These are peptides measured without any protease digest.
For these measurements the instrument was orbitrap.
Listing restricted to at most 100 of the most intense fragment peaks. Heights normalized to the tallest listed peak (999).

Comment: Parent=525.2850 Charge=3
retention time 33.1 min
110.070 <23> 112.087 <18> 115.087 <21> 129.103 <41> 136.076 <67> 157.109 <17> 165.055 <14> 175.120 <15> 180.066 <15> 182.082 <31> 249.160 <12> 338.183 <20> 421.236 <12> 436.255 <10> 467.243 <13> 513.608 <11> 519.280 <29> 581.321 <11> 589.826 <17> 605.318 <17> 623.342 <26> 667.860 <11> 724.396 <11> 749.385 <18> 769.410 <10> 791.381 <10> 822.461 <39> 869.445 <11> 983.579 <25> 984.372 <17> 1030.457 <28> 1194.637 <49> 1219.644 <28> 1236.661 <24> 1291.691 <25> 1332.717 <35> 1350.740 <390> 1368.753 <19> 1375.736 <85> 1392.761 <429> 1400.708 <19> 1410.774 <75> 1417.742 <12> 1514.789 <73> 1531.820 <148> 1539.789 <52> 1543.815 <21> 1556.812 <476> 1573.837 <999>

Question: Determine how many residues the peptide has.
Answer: The peptide has 11 residues.

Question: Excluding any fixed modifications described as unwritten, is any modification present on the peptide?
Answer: No modification to report.

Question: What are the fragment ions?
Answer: 112.087 -> R-NH3 immonium; 136.076 -> Y immonium; 182.082 -> y(1); 338.183 -> y(2); 467.243 -> b(3); 519.280 -> prec-H2O^3+; 605.318 -> y(4)-NH3; 623.342 -> b(4); 822.461 -> y(6); 1219.644 -> b(9)-NH3; 1236.661 -> b(9); 1375.736 -> b(10)-NH3; 1392.761 -> b(10); 1400.708 -> y(10)-NH3; 1417.742 -> y(10); 1573.837 -> prec

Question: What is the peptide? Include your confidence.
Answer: RFYRESLQRRY (prob. 0.99)

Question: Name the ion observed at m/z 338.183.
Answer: The annotation at m/z 338.183 is y(2), which stands for the last 2 residues (RY), charge 1+.

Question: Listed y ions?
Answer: y1, y2, y6 and y10.

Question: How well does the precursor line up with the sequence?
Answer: By calculation the m/z is 525.2831, which means an error of +3.7 ppm.